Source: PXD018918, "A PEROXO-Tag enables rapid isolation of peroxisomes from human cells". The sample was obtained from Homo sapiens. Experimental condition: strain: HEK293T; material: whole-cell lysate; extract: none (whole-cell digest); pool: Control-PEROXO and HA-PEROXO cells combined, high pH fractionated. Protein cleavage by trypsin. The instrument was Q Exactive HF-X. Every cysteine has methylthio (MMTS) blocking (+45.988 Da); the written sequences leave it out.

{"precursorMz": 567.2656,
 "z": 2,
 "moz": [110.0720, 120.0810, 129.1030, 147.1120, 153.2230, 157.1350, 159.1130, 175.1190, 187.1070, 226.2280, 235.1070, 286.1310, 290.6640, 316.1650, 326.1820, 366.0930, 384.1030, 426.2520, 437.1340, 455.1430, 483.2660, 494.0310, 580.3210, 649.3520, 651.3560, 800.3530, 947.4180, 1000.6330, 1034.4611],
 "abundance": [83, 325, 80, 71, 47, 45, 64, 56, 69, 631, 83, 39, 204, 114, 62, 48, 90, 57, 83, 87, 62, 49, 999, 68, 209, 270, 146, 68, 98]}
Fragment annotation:
ion	m/z
y6	580.3210
F immonium	120.0810
y8	800.3530
y7	651.3560
y6++	290.6640
y9	947.4180
b3-H2O	316.1650
y10	1034.4611
int. SFC	384.1030
int. SFCA	455.1430
int. SF	235.1070
b2	187.1070
a2	159.1130
y7++	326.1820
y5	483.2660
y4	426.2520
y1	175.1190
int. SFC-H2O	366.0930
Leading candidate: VSFCAPGPPGR
Match confidence: 99%
Calculated monoisotopic mass: 1132.5158 Da; Matched intensity: 71%; Cleavages seen: 8 of 10; Protein: Ribonucleoprotein PTB-binding 1 (RAVER1, Q8IY67); Position in protein: 294-304; Organism: Homo sapiens; Observed mass: 1132.517 Da